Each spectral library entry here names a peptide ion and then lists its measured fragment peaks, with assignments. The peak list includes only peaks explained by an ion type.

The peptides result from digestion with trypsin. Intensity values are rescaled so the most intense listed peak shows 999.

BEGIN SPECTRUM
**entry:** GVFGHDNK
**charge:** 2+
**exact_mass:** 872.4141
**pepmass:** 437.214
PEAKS
[72.081, 191] imm. V
[84.081, 205] imm. K-NH3
[110.071, 104] imm. H
[120.081, 413] imm. F
[129.102, 999] a2
[130.086, 69] y1-NH3
[147.113, 116] y1
[157.097, 139] b2
[195.088, 36] int(GH)
[244.129, 46] y2-NH3
[253.093, 70] int(HD)
[257.123, 20] y4++
[261.156, 146] y2
[285.635, 18] y5++
[310.115, 50] int(GHD)
[342.156, 52] int(FGH)
[359.169, 144] y6++
[376.184, 57] y3
[457.182, 110] int(FGHD)
[513.241, 38] y4
[570.262, 125] y5
[613.273, 21] b6
[699.320, 36] y6-H2O
[717.332, 132] y6
END SPECTRUM
Confidence: 99%